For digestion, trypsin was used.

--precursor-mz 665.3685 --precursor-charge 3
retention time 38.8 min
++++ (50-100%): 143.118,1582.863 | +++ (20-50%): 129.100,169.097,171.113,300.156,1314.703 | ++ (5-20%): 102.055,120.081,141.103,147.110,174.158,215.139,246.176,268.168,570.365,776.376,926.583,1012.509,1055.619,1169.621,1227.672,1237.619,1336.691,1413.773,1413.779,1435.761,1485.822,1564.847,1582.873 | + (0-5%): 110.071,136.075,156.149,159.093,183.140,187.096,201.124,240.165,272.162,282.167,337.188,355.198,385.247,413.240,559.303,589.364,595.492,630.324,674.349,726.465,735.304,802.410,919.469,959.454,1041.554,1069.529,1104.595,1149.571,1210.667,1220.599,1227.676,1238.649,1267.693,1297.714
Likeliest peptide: GIEIPAVSGDESLRPQVVK (confidence 0.99)
Modifications: none | Precursor error: -0.4 ppm | Matched intensity: 43% | Bonds covered: 11 of 18 | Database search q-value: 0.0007
Labelled peaks: 102.055: Imm-E | 143.118: a2 | 147.110: y1 | 171.113: b2 | 268.168: internal-PAV | 272.162: a3 | 300.156: b3 | 355.198: internal-PAVS | 385.247: a4 | 413.240: b4 | 570.365: y5 | 726.465: y6 | 926.583: y8 | 1055.619: y9 | 1227.672: y11 | 1314.703: y12 | 1413.773: y13 | 1564.847: y15-17